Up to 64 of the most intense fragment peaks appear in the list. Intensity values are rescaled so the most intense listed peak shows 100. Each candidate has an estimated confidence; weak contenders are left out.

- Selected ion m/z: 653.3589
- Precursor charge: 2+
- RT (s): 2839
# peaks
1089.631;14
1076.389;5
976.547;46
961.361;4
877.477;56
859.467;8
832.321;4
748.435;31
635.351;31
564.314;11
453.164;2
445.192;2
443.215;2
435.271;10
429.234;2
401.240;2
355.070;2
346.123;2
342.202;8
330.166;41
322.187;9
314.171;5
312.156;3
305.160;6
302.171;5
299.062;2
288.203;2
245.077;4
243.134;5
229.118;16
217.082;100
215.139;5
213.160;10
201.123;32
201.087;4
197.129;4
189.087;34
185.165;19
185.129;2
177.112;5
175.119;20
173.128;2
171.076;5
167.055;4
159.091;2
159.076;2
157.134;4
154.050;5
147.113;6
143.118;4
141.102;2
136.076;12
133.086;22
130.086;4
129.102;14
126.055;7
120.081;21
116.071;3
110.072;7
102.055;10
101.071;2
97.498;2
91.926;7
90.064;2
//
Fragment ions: [(217.082, "b2"), (877.477, "y7"), (976.547, "y8"), (330.166, "b3"), (189.087, "a2"), (201.123, "int. VQ[+0.9840]-CO"), (748.435, "y6"), (635.351, "y5"), (120.081, "F immonium"), (175.119, "y1"), (185.165, "int. IV-CO"), (229.118, "int. VQ[+0.9840]"), (1089.631, "y9"), (564.314, "y4"), (102.055, "E immonium"), (435.271, "y3"), (213.160, "int. IV"), (322.187, "y2"), (342.202, "int. EIV"), (859.467, "y7-H2O"), (305.160, "y2-NH3"), (314.171, "int. Q[+0.9840]IA"), (302.171, "a3"), (215.139, "int. EI-CO"), (243.134, "int. EI"), (201.087, "int. AE"), (157.134, "int. IA-CO"), (312.156, "b3-H2O"), (429.234, "b4"), (443.215, "int. Q[+0.9840]IAE"), (185.129, "int. IA"), (401.240, "a4")]
Leading candidate: SEIVQ[+0.9840]IAEIFR
Reliability: 0.99
Not ruled out: none in contention
Mods: deamidation on Q5; Elemental formula: C59H96N14O19; Calculated monoisotopic mass: 1304.6976 Da; Intensity explained: 79%; Backbone bonds with an ion: 9 of 10; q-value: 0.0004; Source protein: Acetolactate synthase small subunit (Cthe_2517, A3DIE0); Order not fixed by the main ion series: S1-E2

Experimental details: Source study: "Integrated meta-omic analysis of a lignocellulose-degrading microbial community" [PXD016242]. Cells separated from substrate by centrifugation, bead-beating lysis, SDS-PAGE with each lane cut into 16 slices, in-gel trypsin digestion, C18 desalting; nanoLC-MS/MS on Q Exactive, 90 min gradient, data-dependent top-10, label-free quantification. Conditions of this sample: organism: SEM1b microbial consortium (Ruminiclostridium thermocellum, Coprothermobacter proteolyticus, Methanothermobacter thermautotrophicus and others); material: cells from culture; medium: spruce cellulose medium; time: 13 h. The sample was digested using trypsin. Instrument: Q Exactive, HCD.